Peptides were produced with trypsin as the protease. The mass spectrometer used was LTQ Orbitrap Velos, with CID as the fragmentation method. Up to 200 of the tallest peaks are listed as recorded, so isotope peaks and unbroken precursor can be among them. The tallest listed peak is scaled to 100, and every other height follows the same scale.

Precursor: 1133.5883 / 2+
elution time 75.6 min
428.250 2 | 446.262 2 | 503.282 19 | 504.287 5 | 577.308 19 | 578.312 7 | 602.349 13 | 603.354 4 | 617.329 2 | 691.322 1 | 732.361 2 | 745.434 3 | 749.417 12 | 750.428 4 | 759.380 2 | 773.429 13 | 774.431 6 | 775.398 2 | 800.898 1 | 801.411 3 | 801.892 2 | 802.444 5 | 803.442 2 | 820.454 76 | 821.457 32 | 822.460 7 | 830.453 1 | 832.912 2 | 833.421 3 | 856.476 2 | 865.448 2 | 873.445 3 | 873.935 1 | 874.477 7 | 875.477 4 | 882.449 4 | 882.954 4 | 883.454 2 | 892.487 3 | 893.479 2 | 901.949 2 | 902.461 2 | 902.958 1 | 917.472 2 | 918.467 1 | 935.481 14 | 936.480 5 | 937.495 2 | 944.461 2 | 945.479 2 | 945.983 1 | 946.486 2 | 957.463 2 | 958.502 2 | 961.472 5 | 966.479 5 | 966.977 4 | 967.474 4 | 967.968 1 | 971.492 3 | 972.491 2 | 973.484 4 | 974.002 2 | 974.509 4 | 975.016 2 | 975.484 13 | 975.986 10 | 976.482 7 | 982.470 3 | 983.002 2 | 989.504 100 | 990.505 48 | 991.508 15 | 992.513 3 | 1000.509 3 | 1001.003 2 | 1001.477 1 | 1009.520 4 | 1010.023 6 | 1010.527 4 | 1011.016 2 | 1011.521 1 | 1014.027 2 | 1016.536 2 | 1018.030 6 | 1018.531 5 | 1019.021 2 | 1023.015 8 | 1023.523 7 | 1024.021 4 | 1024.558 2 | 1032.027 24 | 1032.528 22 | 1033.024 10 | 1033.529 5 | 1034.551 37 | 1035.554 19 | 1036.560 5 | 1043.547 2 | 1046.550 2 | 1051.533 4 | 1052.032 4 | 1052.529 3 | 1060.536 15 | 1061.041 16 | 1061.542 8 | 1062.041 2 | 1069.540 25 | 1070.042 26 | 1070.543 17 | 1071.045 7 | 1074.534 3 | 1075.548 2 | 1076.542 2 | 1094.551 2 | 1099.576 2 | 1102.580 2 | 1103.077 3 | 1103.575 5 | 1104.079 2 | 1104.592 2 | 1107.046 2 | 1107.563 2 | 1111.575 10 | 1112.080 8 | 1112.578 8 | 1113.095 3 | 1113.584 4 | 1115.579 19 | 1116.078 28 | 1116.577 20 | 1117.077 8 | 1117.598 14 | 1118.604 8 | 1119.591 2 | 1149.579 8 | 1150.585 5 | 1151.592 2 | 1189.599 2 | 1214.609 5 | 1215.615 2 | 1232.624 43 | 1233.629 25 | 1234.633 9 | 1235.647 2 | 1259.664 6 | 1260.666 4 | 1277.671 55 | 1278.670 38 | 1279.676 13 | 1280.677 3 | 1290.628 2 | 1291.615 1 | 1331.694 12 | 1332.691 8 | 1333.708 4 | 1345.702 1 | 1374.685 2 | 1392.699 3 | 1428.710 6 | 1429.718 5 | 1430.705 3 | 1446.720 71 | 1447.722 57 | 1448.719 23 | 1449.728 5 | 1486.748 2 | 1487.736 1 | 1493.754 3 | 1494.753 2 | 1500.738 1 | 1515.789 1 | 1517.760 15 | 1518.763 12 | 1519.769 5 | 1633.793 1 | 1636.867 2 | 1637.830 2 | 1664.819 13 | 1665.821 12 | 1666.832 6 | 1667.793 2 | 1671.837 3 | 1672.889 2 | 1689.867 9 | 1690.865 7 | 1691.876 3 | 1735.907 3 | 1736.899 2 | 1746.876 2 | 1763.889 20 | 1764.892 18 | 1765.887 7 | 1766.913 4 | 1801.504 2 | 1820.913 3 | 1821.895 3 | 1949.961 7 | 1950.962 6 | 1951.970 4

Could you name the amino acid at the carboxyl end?
K = lysine.

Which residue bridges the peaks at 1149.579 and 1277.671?
The gap equals 128.092 and corresponds to lysine (K), which has a residue mass of 128.095.

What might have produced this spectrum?
FTATRPVTDKDVDAFVGELGK (0.99)

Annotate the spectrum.
446.262,y4
503.282,y5
602.349,y6
749.417,y7
820.454,y8
935.481,y9
1034.551,y10
1149.579,y11
1277.671,y12
1392.699,y13
1493.754,y14
1689.867,y16
974.002,y18++
1009.520,y19++
577.308,b5
773.429,b7
874.477,b8
989.504,b9
1117.598,b10
1232.624,b11
1331.694,b12
1446.720,b13
1517.760,b14
759.380,b14++
1664.819,b15
832.912,b15++
1763.889,b16
882.449,b16++
1820.913,b17
1949.961,b18
975.484,b18++
1032.027,b19++
1060.536,b20++
428.250,y4-H2O
802.444,y8-H2O
917.472,y9-H2O
1016.536,y10-H2O
1259.664,y12-H2O
1374.685,y13-H2O
971.492,b9-H2O
1214.609,b11-H2O
1428.710,b13-H2O
1500.738,b14-NH3
1746.876,b16-NH3
873.445,b16-H2O++
873.935,b16-NH3++
901.949,b17-H2O++
966.479,b18-H2O++
1023.015,b19-H2O++
1051.533,b20-H2O++
745.434,a7
1735.907,a16
504.287,y5 iso1
578.312,b5 iso1
603.354,y6 iso1
774.431,b7 iso1
803.442,y8-H2O iso1
821.457,y8 iso1
822.460,y8 iso2
833.421,b15++ iso1
875.477,b8 iso1
882.954,b16++ iso1
883.454,b16++ iso2
936.480,y9 iso1
966.977,b18-H2O++ iso1
967.474,b18-H2O++ iso2
967.968,b18-H2O++ iso3
972.491,b9-H2O iso1
974.509,y18++ iso1
975.016,y18++ iso2
975.986,b18++ iso1
976.482,b18++ iso2
990.505,b9 iso1
991.508,b9 iso2
992.513,b9 iso3
1010.023,y19++ iso1
1010.527,y19++ iso2
1023.523,b19-H2O++ iso1
1024.021,b19-H2O++ iso2
1032.528,b19++ iso1
1033.024,b19++ iso2
1033.529,b19++ iso3
1035.554,y10 iso1
1036.560,y10 iso2
1052.032,b20-H2O++ iso1
1052.529,b20-H2O++ iso2
1061.041,b20++ iso1
1061.542,b20++ iso2
1062.041,b20++ iso3
1118.604,b10 iso1
1150.585,y11 iso1
1151.592,y11 iso2
1215.615,b11-H2O iso1
1233.629,b11 iso1
1234.633,b11 iso2
1235.647,b11 iso3
1260.666,y12-H2O iso1
1278.670,y12 iso1
1279.676,y12 iso2
1280.677,y12 iso3
1332.691,b12 iso1
1429.718,b13-H2O iso1
1447.722,b13 iso1
1448.719,b13 iso2
1449.728,b13 iso3
1494.753,y14 iso1
1518.763,b14 iso1
1519.769,b14 iso2
1665.821,b15 iso1
1666.832,b15 iso2
1690.865,y16 iso1
1691.876,y16 iso2
1736.899,a16 iso1
1764.892,b16 iso1
1765.887,b16 iso2
1950.962,b18 iso1
1951.970,b18 iso2